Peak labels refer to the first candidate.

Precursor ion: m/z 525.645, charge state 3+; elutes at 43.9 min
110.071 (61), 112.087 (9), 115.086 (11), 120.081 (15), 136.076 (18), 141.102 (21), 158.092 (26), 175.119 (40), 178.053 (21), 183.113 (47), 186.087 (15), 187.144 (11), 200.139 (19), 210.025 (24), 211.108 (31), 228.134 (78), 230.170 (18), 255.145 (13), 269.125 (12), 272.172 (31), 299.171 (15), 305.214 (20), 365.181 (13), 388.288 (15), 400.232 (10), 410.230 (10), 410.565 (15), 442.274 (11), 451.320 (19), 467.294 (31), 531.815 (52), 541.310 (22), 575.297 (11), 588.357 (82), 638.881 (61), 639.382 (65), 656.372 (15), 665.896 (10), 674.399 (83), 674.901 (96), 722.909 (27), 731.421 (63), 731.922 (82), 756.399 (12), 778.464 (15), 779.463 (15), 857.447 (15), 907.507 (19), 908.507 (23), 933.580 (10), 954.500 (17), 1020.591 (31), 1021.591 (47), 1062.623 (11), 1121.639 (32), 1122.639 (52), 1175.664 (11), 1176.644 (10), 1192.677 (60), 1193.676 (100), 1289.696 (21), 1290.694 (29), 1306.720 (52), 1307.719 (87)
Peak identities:
mz,ion
175.119,y1 +R
272.172,y2 +P
400.232,y3 +Q
933.580,y5 +TK(tmtpro)
467.294,y5^2+
1062.623,y6 +E
531.815,y6^2+
638.881,y8^2+ +TL
674.399,y9^2+ +A
731.421,y10^2+ +N
228.134,b2 +IN
299.171,b3 +A
588.357,b8^2+
158.092,y1-17
255.145,y2-17
722.909,y10-17^2+
211.108,b2-17
200.139,a2
112.087,Imm-R-17
305.214,cleaved tag
639.382,y8^2+ M+1
674.901,y9^2+ M+1
731.922,y10^2+ M+1
Top candidate: INATLETK(tmtpro)QPR
Match confidence: 99%
Modified residues: a TMTpro tag on K8
Formula: C62[13C]7H120N18[15N]2O21
Theoretical neutral mass: 1573.9112 Da
Intensity explained: 47%
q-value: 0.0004
Neutral mass: 1573.913 Da
Order not shown by the fragments: T4-L5, T7-K8

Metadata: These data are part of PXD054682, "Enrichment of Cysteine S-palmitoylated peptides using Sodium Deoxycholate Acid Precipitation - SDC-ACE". Species listed for the study: Acyrthosiphon pisum and Mus musculus. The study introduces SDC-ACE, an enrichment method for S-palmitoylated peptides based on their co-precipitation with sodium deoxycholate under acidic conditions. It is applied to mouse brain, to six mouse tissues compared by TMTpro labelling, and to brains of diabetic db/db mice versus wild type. Sample conditions: material: tissue membrane protein fraction (pooled TMT mix of six tissues); tmt channels: kidney, heart, brain, liver, brown adipose tissue, white adipose tissue (2 replicates each), tissue mixture; extract: SDC-ACE enriched de-palmitoylated peptides; method: TMTpro labelling, high pH RP fractionation, Orbitrap Exploris 480, HCD; fraction: high pH fraction 05. The sample was digested using trypsin. The experiment used HCD for fragmentation.